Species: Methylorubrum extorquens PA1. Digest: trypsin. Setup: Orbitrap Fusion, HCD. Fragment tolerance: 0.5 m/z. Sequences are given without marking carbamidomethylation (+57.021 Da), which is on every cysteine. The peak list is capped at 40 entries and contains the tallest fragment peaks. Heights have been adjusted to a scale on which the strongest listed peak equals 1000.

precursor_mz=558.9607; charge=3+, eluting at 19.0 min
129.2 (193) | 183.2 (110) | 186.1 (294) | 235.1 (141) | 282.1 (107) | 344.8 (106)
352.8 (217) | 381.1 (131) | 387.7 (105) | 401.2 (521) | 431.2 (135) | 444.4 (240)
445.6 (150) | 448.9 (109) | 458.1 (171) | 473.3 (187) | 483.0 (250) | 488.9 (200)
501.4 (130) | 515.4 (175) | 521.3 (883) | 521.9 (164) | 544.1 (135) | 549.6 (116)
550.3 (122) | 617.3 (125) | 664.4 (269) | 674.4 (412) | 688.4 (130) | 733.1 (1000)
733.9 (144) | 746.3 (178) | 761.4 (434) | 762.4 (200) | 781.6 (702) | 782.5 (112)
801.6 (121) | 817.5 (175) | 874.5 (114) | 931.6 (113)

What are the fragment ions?
431.2 = y_3 +QQR, 617.3 = y_5 +GE, 674.4 = y_6 +G, 761.4 = y_7 +S, 381.1 = y_7^2+, 874.5 = y_8 +L, 664.4 = y_12^2+, 733.1 = y_13^2+ +H, 781.6 = y_14^2+ +P, 801.6 = b_7, 401.2 = b_7^2+, 458.1 = b_8^2+ +L, 501.4 = b_9^2+ +S, 448.9 = b_8-H2O^2+, 183.2 = a_2, 762.4 = y_7 M+1

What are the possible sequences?
LPHRPAELSGGEQQR
P(correct): 0.99

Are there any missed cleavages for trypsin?
The peptide contains none.